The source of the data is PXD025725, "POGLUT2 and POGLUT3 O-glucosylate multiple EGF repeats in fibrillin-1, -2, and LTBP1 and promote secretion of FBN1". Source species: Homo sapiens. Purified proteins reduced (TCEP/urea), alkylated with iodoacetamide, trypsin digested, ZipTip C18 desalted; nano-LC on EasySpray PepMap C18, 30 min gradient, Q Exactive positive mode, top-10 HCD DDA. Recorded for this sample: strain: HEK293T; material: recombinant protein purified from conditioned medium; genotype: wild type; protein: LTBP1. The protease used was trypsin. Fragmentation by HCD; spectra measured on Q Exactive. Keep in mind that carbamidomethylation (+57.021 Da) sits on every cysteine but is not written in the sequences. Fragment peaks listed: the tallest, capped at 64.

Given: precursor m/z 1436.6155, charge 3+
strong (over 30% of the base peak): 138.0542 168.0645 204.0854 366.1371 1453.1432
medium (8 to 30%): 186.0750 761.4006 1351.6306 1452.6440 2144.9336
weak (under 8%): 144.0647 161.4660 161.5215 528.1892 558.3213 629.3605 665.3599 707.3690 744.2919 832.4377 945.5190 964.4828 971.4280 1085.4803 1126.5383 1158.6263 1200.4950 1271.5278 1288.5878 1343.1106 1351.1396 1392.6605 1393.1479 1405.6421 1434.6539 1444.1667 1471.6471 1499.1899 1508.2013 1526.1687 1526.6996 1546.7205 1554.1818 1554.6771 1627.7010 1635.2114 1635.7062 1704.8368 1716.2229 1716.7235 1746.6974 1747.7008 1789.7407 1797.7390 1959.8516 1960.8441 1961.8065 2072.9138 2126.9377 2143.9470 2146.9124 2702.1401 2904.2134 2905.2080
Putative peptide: KECYYNLNDASLCDNVLAPN[Glycan:HexNAc4Hex4Fuc1]VTK - fairly high
Modified residues: an N-glycan of composition HexNAc4Hex4Fuc1 on N20
Monoisotopic mass: 4306.8390 Da
Precursor mass error: -3.3 ppm
Matched intensity: 77%
Species: Homo sapiens
Neutral mass: 4306.825 Da
Order not shown by the fragments: K1-Y5, N6-L7, S11-L12, C13-D14, N15-V16, P19-K23
Peak annotations:
- 138.05: HexNAc fragment oxonium
- 144.06: HexNAc fragment oxonium
- 168.06: HexNAc-2H2O oxonium
- 186.08: HexNAc-H2O oxonium
- 204.09: HexNAc oxonium
- 366.14: HexHexNAc oxonium
- 528.19: Hex2HexNAc oxonium
- 558.32: y(5)+
- 629.36: y(6)+
- 707.37: y(13)-NH3++
- 744.29: b(5)+
- 971.43: b(7)+
- 1085.48: b(8)+
- 1200.50: b(9)+
- 1271.53: b(10)+
- 1351.14: Y0++
- 1351.63: Y0++ isotope
- 1471.65: b(12)+
- 1554.18: Y2++
- 1554.68: Y2++ isotope
- 1635.21: Y3++
- 1635.71: Y3++ isotope
- 1746.70: b(14)+
- 1747.70: b(14)+ isotope
- 1959.85: b(16)+
- 1960.84: b(16)+ isotope
- 2072.91: b(17)+
- 2126.94: b(18)-NH3+
- 2143.95: b(18)+
- 2144.93: b(18)+ isotope